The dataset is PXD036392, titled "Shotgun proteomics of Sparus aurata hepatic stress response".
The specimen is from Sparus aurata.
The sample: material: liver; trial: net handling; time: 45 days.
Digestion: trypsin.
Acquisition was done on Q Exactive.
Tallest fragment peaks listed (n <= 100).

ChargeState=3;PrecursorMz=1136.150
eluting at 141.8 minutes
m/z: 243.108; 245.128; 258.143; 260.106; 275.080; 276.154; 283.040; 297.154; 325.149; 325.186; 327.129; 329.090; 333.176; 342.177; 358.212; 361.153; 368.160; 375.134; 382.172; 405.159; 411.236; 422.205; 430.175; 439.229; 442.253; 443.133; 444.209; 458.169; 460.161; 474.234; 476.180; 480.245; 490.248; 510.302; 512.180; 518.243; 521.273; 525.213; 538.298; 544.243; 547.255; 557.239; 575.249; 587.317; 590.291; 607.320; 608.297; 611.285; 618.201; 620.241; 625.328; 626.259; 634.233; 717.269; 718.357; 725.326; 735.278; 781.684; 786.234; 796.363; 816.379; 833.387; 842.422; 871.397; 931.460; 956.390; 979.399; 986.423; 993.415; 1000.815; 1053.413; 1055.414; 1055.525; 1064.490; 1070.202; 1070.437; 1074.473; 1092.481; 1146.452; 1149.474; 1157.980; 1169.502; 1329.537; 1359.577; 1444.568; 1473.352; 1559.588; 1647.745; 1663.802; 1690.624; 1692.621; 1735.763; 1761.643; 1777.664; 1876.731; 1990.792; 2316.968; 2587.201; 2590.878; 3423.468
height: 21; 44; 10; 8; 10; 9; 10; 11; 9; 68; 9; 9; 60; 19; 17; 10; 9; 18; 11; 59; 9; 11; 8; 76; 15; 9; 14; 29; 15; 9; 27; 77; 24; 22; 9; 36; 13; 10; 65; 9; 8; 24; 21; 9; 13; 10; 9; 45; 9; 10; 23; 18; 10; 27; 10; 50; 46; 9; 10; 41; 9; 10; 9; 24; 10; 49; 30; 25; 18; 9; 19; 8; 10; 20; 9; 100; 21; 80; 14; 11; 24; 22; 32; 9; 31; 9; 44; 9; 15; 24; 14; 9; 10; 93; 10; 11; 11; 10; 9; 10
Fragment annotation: 243.108 internal QN, 245.128 internal PF, 258.143 y(2)-H2O, 260.106 internal VC(+57.02), 275.080 internal NC(+57.02), 276.154 y(2), 325.186 internal PVQ, 333.176 y(3), 342.177 internal VQN, 358.212 internal PFI, 361.153 b(4), 375.134 internal DVC(+57.02), 405.159 internal C(+57.02)PF, 439.229 internal PVQN, 458.169 b(5)-H2O, 460.161 internal NC(+57.02)AN, 476.180 b(5), 480.245 y(4), 518.243 internal C(+57.02)PFI, 538.298 internal PVQNV, 547.255 a(6), 557.239 b(6)-H2O, 575.249 b(6), 611.285 y(5), 625.328 internal PVQNVS, 717.269 b(7)-H2O, 725.326 y(6), 735.278 b(7), 796.363 y(7), 956.390 y(8), 979.399 b(9), 1053.413 y(9)-NH3, 1064.490 a(10), 1070.437 y(9), 1074.473 b(10)-H2O, 1092.481 b(10), 1149.474 y(20)-NH3++, 1157.980 y(20)++, 1169.502 y(10), 1329.537 y(11), 1444.568 y(12), 1559.588 y(13), 1690.624 y(14), 1777.664 y(15), 1876.731 y(16)
Putative peptide: TGAMDVC(+57.02)PFIPVQNVSMDDC(+57.02)VNC(+57.02)ANMFGEK (prob. 99%)
Mods: carbamidomethylation on C7, carbamidomethylation on C20 and carbamidomethylation on C23
Chemical formula: C141H220N38O48S6
Monoisotopic mass: 3405.4266 Da
Matched intensity: 71%
Bonds covered: 21 of 29
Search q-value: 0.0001
Taxon: Sparus aurata
Measured neutral mass: 3405.428 Da